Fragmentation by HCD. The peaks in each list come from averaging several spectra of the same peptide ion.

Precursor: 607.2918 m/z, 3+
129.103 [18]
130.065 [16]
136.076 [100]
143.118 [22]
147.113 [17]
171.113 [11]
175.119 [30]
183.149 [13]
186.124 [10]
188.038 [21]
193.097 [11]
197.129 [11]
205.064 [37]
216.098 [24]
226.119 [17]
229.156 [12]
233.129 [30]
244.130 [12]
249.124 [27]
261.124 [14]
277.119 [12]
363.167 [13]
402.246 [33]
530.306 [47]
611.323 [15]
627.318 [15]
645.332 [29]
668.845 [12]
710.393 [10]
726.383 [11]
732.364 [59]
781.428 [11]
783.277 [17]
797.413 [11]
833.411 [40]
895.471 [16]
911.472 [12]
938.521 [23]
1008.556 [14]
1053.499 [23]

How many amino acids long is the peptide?
17 residues long.

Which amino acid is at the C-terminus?
Arginine, R.

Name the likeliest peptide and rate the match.
  GAFSQLYGYTSDQGGIR - 99%

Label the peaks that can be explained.
immonium Y (136.076), internal-GI-CO (143.118), internal-GI (171.113), y1+ (175.119), internal-SQ (216.098), b4+ (363.167), y4+ (402.246), y5+ (530.306), y6-H2O+ (627.318), y6+ (645.332), y7+ (732.364), y8+ (833.411), y10+ (1053.499)

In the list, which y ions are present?
y1, y4, y5, y6, y7, y8 and y10.